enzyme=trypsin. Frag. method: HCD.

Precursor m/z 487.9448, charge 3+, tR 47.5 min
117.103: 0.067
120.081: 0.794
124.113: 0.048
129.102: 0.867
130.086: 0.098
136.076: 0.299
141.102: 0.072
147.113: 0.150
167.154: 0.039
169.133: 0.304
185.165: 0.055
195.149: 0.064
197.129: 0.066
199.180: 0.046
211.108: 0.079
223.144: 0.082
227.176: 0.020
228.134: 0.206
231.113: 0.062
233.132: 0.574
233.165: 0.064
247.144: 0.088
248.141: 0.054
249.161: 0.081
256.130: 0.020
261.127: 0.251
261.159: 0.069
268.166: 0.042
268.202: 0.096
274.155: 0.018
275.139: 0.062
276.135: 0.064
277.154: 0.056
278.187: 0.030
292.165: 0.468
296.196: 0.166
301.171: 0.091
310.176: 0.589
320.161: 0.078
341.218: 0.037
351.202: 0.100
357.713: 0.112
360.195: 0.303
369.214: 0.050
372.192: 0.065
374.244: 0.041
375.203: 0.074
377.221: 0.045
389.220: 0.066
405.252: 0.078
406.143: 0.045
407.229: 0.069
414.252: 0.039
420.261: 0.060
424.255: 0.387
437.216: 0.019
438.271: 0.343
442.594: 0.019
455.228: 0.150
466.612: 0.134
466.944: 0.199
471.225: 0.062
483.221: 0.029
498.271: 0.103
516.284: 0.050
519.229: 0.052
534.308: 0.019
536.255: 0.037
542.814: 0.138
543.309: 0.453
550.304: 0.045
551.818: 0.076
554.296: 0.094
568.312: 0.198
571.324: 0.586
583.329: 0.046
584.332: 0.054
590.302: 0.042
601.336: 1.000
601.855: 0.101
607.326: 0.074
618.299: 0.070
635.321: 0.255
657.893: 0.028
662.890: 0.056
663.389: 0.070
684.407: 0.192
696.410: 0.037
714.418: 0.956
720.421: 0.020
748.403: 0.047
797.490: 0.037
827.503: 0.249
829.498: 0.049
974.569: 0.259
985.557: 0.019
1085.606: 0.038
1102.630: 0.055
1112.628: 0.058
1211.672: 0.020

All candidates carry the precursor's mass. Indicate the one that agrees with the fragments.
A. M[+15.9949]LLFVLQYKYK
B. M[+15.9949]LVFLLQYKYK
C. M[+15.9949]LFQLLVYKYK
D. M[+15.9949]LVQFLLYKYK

D, peptide M[+15.9949]LVQFLLYKYK. b and y ions matched to peaks: 7 for A, 10 for B, 8 for C and 17 for D.

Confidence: 99%
Fragment ions: 601.336 y4+, 714.418 y5+, 129.102 y1-H2O+, 120.081 imm(F), 310.176 y2+, 571.324 b5-CH4SO+, 233.132 a2+, 292.165 y2-H2O+, 543.309 y8-NH3++, 424.255 b4-CH4SO+, 438.271 y3+, 360.195 b3+, 136.076 imm(Y), 974.569 y7+, 635.321 b5+, 261.127 b2+, 827.503 y6+, 228.134 internal VQ, 466.944 precursor-CH4SO+++ isotope, 568.312 b9-NH3++, 684.407 b6-CH4SO+, 296.196 b3-CH4SO+, 147.113 y1+, 455.228 internal YKY, 466.612 precursor-CH4SO+++, 357.713 y5++, 130.086 y1-NH3+, 301.171 y4++, 249.161 internal LY-CO, 405.252 internal LYK, 551.818 y8++, 375.203 internal VQF, 607.326 a5+, 618.299 b5-NH3+, 261.159 internal FL, 389.220 internal QFL, 197.129 b2-CH4SO+, 233.165 internal FL-CO, 276.135 internal QF, 471.225 b4-NH3+, 420.261 y3-H2O+, 277.154 internal LY, 1102.630 y8+, 248.141 internal QF-CO, 748.403 b6+, 199.180 internal LL-CO, 374.244 internal FLL, 414.252 y6++, 1085.606 y8-NH3+, 341.218 internal LVQ, 797.490 b7-CH4SO+, 657.893 y10++, 227.176 internal LL